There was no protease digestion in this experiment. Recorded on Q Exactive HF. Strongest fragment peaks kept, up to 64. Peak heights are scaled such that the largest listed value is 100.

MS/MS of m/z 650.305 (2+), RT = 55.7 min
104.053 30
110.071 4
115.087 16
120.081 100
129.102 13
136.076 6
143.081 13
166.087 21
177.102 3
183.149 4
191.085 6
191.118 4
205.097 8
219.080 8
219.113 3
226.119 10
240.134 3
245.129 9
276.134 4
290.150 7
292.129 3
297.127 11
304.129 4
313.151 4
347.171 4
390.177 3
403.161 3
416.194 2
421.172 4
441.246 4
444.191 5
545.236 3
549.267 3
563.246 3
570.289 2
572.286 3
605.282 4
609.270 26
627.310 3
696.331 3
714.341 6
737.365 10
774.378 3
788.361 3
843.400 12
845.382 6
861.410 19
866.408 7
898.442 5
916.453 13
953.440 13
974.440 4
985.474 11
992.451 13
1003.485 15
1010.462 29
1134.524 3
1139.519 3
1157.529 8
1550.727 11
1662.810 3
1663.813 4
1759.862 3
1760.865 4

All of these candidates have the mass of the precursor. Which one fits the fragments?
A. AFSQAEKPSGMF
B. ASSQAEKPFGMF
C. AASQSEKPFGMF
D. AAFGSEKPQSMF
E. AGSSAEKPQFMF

AAFGSEKPQSMF (D).

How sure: very high
Interpreted peaks:
104.053	imm. M
115.087	a2
120.081	imm. F
143.081	b2
166.087	y1
177.102	FG-CO internal
191.085	SM-CO internal
191.118	AF-CO internal
205.097	FG internal
219.080	SM internal
219.113	AF internal
226.119	PQ internal
276.134	AFG internal
290.150	b3
292.129	FGS internal
297.127	y2
313.151	PQS internal
347.171	b4
416.194	b5-H2O
421.172	FGSE internal
441.246	KPQS internal
444.191	PQSM internal
545.236	b6-H2O
563.246	b6
609.270	y5
737.365	y6
866.408	y7
898.442	b9-H2O
916.453	b9
953.440	y8
985.474	b10-H2O
992.451	y9-H2O
1003.485	b10
1010.462	y9
1134.524	b11
1139.519	y10-H2O
1157.529	y10